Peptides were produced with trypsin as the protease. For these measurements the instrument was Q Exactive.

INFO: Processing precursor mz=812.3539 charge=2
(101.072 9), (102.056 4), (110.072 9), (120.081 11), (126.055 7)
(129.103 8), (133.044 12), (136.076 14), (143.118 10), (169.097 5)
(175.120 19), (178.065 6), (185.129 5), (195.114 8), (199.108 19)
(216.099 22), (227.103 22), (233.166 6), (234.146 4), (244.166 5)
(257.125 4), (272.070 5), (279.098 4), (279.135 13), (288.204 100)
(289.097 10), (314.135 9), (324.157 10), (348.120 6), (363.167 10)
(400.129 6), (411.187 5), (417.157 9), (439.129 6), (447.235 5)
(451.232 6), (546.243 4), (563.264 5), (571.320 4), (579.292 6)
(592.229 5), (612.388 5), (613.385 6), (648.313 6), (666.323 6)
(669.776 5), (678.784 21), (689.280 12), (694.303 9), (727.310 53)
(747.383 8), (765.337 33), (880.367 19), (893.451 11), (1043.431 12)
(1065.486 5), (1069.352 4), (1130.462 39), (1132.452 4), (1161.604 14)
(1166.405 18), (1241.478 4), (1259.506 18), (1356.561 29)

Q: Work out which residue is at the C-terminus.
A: R (arginine).

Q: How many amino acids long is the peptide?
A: Length: 14 residues.

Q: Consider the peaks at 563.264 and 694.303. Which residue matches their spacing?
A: Delta = 131.039; match: methionine (M) (residue mass 131.040).

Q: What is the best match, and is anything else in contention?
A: AVPPESYDAMC(+57.02)DLR
Certainty: highly likely

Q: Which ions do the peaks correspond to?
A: y2 = 288.20, y12^2 = 727.31, y9 = 1130.46, y6 = 765.34, y11 = 1356.56, PE internal = 227.10, y11^2 = 678.78, PE-CO internal = 199.11, y7 = 880.37, y1 = 175.12, y10 = 1259.51, immonium Y = 136.08, y8 = 1043.43, immonium C(cam) = 133.04, PPESYD internal = 689.28, PPE internal = 324.16, a2 = 143.12, y5 = 694.30, PES internal = 314.14, PP internal = 195.11, y4 = 563.26, PESYD internal = 592.23, y11-H2O^2 = 669.78, PPES internal = 411.19, YD internal = 279.10, immonium E = 102.06